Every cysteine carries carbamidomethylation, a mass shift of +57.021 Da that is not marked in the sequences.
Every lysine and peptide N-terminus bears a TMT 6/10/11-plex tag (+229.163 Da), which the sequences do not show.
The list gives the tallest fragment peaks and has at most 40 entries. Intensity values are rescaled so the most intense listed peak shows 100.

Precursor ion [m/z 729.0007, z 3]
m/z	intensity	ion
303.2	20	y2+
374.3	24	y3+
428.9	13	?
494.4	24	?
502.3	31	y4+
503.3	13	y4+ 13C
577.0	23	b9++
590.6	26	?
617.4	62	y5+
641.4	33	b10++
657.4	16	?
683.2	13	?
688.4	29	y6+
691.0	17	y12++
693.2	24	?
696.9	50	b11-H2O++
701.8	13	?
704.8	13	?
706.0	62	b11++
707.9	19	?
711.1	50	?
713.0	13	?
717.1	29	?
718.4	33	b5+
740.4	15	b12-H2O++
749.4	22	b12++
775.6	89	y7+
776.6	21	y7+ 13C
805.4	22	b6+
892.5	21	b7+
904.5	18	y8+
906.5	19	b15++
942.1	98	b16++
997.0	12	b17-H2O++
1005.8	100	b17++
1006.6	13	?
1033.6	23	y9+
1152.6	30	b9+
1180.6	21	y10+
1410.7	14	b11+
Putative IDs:
#1 SSADQSSLM(+15.99)EESADQAQR | very strong
Modified residues: oxidation on M9; Elemental formula: C82[13C]4H142N25[15N]O38S; Cleavages seen: 13 of 17; Protein's organism: Homo sapiens; Neutral mass: 2183.980 Da; Termini: one end was not made by the enzyme; Order not fixed by the main ion series: S1-Q5

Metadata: Taxon: Homo sapiens. Sample details: run type: fraction series; strain: Jurkat; material: cells; health: T-cell acute lymphoblastic leukemia cell line; time: 4 hours; tmt channels: vehicle (DMSO) x3, ALV1 1 µM, ALV2 1 µM; fraction: 19. The enzyme used for digestion was trypsin. Run on Orbitrap Fusion Lumos, fragmented with CID. Fragment m/z values are accurate only to about 0.5.